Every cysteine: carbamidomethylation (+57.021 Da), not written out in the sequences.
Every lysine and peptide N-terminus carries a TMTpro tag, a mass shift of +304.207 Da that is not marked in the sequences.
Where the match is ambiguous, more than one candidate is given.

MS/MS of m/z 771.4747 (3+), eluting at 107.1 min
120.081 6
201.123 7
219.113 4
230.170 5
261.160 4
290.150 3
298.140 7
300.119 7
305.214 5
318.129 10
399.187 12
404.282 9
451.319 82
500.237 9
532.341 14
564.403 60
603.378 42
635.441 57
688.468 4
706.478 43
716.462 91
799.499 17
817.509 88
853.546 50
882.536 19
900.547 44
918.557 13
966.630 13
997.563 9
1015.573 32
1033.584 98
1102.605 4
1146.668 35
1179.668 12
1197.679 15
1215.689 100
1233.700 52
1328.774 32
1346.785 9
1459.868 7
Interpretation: VQALTTDISLIFAALK
Est. probability: 0.99
Modified residues: only the fixed ones; Elemental formula: C95[13C]14H184N20[15N]4O29; Theoretical neutral mass: 2311.4012 Da; Mass error: +0.5 ppm; Share of listed intensity explained: 92%; Bonds covered: 15 of 15; Residues the ladder does not order: none
Assignments:
120.081 6 imm(F)
201.123 7 internal IS
219.113 4 internal FA
230.170 5 ?
261.160 4 internal IF
290.150 3 internal FAA
298.140 7 ?
300.119 7 internal TTD-H2O
305.214 5 intact tag
318.129 10 internal TTD
399.187 12 ?
404.282 9 b1
451.319 82 y1
500.237 9 ?
532.341 14 b2
564.403 60 y2
603.378 42 b3
635.441 57 y3
688.468 4 y4-H2O
706.478 43 y4
716.462 91 b4
799.499 17 b5-H2O
817.509 88 b5
853.546 50 y5
882.536 19 ?
900.547 44 b6-H2O
918.557 13 b6
966.630 13 y6
997.563 9 ?
1015.573 32 b7-H2O
1033.584 98 b7
1102.605 4 ?
1146.668 35 b8
1179.668 12 ?
1197.679 15 ?
1215.689 100 b9-H2O
1233.700 52 b9
1328.774 32 b10-H2O
1346.785 9 b10
1459.868 7 b11

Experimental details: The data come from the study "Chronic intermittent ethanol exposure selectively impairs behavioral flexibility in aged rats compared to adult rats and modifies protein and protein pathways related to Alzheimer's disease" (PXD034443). The sample was taken from Rattus norvegicus. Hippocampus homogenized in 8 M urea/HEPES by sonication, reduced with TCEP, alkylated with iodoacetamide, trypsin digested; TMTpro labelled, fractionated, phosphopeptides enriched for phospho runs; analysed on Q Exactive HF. Sample conditions: material: hippocampus; time: young adult (8 weeks old at start); tmt mix: ethanol gavage and water gavage rats; fraction: 24. The digest was prepared with trypsin. The spectra were recorded on Q Exactive HF.